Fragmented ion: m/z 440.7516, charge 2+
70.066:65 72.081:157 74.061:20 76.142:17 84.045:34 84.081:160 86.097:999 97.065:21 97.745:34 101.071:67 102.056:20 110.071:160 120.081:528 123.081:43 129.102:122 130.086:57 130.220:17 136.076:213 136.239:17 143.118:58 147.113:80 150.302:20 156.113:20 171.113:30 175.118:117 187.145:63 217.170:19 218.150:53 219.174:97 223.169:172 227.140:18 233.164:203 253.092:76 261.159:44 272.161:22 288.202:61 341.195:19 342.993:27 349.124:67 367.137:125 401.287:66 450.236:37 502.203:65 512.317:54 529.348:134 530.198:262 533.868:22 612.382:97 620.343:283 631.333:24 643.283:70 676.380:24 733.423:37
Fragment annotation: [(147.11, "y1 +K"), (218.15, "y2 +A"), (450.24, "y4 +TM"), (620.34, "y6 +GI"), (733.42, "y7 +L"), (261.16, "b2 +FL"), (129.10, "y1-H2O"), (130.09, "y1-NH3"), (233.16, "a2"), (143.12, "int. LG-CO"), (171.11, "int. LG"), (272.16, "int. GIT"), (74.06, "imm T"), (84.08, "imm K-NH3"), (86.10, "imm L/I"), (120.08, "imm F")]
Interpretation: FLGITMAK (confidence 95%)
Calculated mass: 879.4888 Da; Share of listed intensity explained: 51%; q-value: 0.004

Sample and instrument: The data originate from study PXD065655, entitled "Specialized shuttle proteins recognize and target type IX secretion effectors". Species sampled: Flavobacterium johnsoniae. Conditions of this sample: strain: CJ1827 (streptomycin-resistant derivative of ATCC 17061); material: cell lysate; medium: Casitone Yeast Extract (CYE); extract: anti-GFP co-immunoprecipitation after DSSO cross-linking. The digestion used trypsin. The spectra were recorded on Q Exactive Plus. Fragment peaks have been charge-reduced to 1+ wherever their charge could be determined.